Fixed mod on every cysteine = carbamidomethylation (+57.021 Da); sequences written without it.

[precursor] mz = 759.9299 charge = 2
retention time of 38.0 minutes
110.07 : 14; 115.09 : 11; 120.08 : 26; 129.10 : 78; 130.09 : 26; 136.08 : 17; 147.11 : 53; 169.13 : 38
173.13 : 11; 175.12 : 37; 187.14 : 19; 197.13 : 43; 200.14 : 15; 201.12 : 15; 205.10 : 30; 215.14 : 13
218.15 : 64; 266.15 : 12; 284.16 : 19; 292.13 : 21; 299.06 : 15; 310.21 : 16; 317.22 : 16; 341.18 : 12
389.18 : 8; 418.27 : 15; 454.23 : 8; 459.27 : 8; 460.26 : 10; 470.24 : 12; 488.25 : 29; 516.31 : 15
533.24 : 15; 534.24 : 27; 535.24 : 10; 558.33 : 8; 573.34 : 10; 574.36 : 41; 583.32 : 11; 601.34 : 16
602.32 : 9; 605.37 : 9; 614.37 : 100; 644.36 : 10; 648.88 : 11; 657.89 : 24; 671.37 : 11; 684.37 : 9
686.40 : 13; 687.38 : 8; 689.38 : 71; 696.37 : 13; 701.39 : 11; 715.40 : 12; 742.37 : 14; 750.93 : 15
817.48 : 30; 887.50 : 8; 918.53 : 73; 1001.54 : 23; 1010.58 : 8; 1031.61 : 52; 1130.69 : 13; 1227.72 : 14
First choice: FGSPVITKDGVTVAK, 0.99
Chemical formula: C69H115N17O21
Backbone bonds with an ion: 13 of 14
Peak identities: immonium F = 120.08, y(1)-H2O = 129.10, y(1)-NH3 = 130.09, y(1) = 147.11, int(PV-CO) = 169.13, int(IT-CO) = 187.14, int(PV) = 197.13, y(2)-H2O = 200.14, y(2)-NH3 = 201.12, b(2) = 205.10, int(IT) = 215.14, y(2) = 218.15, int(SPV-H2O) = 266.15, int(SPV) = 284.16, b(3) = 292.13, int(PVI) = 310.21, y(3) = 317.22, int(GSPV) = 341.18, b(4) = 389.18, y(4) = 418.27, a(5) = 460.26, b(5)-H2O = 470.24, b(5) = 488.25, y(10)^2 = 516.31, a(6) = 573.34, y(6) = 574.36, b(6)-H2O = 583.32, b(6) = 601.34, y(12)-H2O^2 = 605.37, y(12)^2 = 614.37, y(13)-H2O^2 = 648.88, y(13)^2 = 657.89, y(7)-H2O = 671.37, b(7)-H2O = 684.37, y(14)^2 = 686.40, y(7) = 689.38, p-H2O^2 = 750.93, y(8) = 817.48, y(9) = 918.53, y(10) = 1031.61, y(11) = 1130.69, y(12) = 1227.72

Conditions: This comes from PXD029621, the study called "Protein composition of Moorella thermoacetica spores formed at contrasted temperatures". Source species: Moorella thermoacetica ATCC 39073. The sample: strain: ATCC 39073; material: spores; treatment: sporulation at 55 °C; medium: meat liver agar; extract: total spore protein extract. The peptides result from digestion with trypsin. Run on Exactive Plus, fragmented with HCD.